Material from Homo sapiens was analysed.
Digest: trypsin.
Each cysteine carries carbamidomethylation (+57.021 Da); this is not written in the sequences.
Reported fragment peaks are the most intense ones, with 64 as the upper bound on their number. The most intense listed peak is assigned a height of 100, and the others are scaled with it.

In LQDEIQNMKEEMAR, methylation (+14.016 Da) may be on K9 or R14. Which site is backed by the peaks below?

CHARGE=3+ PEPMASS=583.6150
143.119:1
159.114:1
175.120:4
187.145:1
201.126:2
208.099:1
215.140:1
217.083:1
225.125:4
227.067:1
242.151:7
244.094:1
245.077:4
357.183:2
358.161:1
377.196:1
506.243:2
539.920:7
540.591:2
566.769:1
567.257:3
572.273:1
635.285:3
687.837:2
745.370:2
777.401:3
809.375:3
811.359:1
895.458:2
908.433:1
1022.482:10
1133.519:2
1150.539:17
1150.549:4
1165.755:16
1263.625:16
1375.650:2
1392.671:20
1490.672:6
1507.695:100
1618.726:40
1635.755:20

Compatible with y_1 at 175.120, y_4 at 506.243 and y_5 at 635.285: K9. Not compatible: R14. LQDEIQNMK[Methyl]EEMAR, modified at K9.

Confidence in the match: high
Ions assigned:
| m/z | ion |
|---|---|
| 175.120 | y_1 |
| 217.083 | internal DE-CO |
| 225.125 | b_2-NH3 |
| 227.067 | internal DE-H2O |
| 242.151 | b_2 |
| 244.094 | internal QD |
| 245.077 | internal DE |
| 358.161 | internal DEI |
| 377.196 | y_3 |
| 506.243 | y_4 |
| 566.769 | y_9-H2O^2 |
| 567.257 | y_9-NH3^2 |
| 635.285 | y_5 |
| 687.837 | y_11-H2O^2 |
| 777.401 | y_6 |
| 809.375 | y_13-H2O^2 |
| 908.433 | y_7 |
| 1022.482 | y_8 |
| 1133.519 | y_9-NH3 |
| 1150.539 | y_9 |
| 1263.625 | y_10 |
| 1375.650 | y_11-NH3 |
| 1392.671 | y_11 |
| 1490.672 | y_12-NH3 |
| 1507.695 | y_12 |
| 1618.726 | y_13-NH3 |
| 1635.755 | y_13 |